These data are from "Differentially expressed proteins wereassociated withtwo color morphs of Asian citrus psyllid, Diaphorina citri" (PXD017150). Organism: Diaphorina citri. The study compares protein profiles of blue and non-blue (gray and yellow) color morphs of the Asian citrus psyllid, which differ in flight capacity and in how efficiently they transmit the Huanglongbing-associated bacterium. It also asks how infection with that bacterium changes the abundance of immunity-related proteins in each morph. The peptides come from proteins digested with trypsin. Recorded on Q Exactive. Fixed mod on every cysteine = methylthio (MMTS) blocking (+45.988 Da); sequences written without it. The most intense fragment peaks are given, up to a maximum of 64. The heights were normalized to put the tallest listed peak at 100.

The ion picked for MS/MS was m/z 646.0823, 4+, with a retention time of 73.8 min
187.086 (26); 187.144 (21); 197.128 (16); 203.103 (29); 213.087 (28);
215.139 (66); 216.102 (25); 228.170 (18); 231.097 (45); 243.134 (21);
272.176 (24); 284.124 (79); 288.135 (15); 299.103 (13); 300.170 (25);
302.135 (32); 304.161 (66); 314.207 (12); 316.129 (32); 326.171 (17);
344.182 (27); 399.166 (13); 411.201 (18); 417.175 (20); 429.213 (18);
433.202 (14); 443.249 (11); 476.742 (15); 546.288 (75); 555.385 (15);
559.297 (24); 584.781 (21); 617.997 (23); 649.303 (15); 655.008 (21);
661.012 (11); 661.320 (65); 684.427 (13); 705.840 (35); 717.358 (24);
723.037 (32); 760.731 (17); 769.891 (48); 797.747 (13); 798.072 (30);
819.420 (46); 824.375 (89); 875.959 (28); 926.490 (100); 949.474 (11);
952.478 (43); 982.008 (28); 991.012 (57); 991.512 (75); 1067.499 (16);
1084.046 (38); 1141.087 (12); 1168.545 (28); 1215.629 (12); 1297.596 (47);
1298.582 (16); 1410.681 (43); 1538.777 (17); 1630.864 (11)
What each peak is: 304.161 [y2 +ER]; 433.202 [y3 +E]; 546.288 [y4 +L]; 661.320 [y5 +D]; 824.375 [y6 +Y]; 952.478 [y7 +K]; 476.742 [y7^2]; 1067.499 [y8 +D]; 1168.545 [y9 +T]; 584.781 [y9^2]; 1297.596 [y10 +E]; 649.303 [y10^2]; 1410.681 [y11 +L]; 705.840 [y11^2]; 1538.777 [y12 +K]; 769.891 [y12^2]; 819.420 [y13^2 +V]; 875.959 [y14^2 +I]; 926.490 [y15^2 +T]; 617.997 [y15^3]; 991.012 [y16^2 +E]; 661.012 [y16^3]; 1084.046 [y17^2 +W]; 723.037 [y17^3]; 760.731 [y18^3 +L]; 302.135 [b3 +ATE]; 982.008 [y16-H2O^2]; 284.124 [b3-H2O]; 187.144 [int. TI-CO]; 197.128 [int. TI-H2O]; 203.103 [int. TE-CO]; 213.087 [int. TE-H2O]; 215.139 [int. TI]; 228.170 [int. VK]; 231.097 [int. TE]; 243.134 [int. EL]; 272.176 [int. LW-CO]; 288.135 [int. WE-CO]; 300.170 [int. LW]; 314.207 [int. TIV]; 316.129 [int. WE]; 326.171 [int. TEL-H2O]; 344.182 [int. TEL]; 399.166 [int. WET-H2O]; 411.201 [int. ELW-H2O]; 417.175 [int. WET]; 429.213 [int. ELW]; 443.249 [int. ETIV]; 991.512 [y16^2 M+1]
Top candidate: ATELWETIVKLETDKYDLEER (secure, 99%)
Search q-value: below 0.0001